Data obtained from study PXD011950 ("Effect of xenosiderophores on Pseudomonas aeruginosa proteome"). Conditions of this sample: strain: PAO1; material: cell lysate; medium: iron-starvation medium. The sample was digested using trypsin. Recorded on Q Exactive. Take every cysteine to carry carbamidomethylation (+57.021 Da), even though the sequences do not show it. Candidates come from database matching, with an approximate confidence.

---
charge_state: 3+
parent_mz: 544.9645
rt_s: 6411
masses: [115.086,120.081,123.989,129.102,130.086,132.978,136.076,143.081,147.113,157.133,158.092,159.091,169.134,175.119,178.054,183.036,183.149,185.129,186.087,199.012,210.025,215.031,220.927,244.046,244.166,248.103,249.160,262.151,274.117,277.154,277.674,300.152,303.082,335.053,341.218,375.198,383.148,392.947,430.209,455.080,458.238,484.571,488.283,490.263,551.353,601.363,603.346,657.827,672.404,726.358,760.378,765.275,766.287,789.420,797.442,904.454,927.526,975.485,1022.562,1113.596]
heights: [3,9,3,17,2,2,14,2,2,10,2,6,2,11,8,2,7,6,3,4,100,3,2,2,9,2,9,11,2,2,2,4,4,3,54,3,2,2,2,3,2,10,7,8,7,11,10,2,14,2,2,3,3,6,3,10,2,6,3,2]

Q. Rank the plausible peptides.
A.
  IYDKWFTQPIPPK, very high, 99%

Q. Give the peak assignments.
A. 147.113 y1, 244.166 y2, 341.218 y3, 551.353 y5, 927.526 y8, 1113.596 y9, 277.154 b2, 129.102 y1-18, 130.086 y1-17, 249.160 a2, 430.209 DKW internal, 120.081 F immonium, 136.076 Y immonium, 159.091 W immonium

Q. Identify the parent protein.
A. L-glutamate/L-aspartate-binding protein (PA1342, Q9I402), residues 263 to 275.